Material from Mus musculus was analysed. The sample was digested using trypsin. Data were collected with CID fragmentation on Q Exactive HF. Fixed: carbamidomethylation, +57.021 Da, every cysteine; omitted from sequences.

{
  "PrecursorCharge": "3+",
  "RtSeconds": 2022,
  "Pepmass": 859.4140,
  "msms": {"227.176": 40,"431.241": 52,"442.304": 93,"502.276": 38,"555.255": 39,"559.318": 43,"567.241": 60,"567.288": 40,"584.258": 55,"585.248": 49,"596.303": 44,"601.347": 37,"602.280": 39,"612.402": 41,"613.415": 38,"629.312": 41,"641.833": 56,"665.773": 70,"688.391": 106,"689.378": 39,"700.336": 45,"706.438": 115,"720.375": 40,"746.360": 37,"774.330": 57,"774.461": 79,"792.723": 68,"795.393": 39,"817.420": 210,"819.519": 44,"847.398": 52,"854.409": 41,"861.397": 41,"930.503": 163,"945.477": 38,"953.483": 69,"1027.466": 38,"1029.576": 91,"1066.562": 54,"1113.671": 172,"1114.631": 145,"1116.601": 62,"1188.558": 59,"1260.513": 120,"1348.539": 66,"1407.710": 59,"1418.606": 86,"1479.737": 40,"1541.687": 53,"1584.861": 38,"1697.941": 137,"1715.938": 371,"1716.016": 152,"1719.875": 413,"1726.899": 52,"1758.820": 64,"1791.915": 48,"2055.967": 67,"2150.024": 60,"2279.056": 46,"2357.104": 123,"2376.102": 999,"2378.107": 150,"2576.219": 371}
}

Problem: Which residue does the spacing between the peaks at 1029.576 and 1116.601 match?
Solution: The separation is 87.025, consistent with serine (S) at residue mass 87.032.

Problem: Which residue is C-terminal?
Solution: K, that is, lysine.

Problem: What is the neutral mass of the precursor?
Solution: From (m/z − 1.00728) × 3 we get 2575.220 Da.

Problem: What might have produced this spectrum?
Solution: SLPEDENKETGMESVIESVAHFK
Probability: 99%

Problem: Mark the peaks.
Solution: y3+ at 431.24; y4+ at 502.28; y5+ at 601.35; y7+ at 817.42; y8+ at 930.50; y9+ at 1029.58; y10+ at 1116.60; y16+ at 1791.92; y17++ at 953.48; y19+ at 2150.02; y20+ at 2279.06; y21+ at 2376.10; y21++ at 1188.56; b14++ at 774.33; precursor+ at 2576.22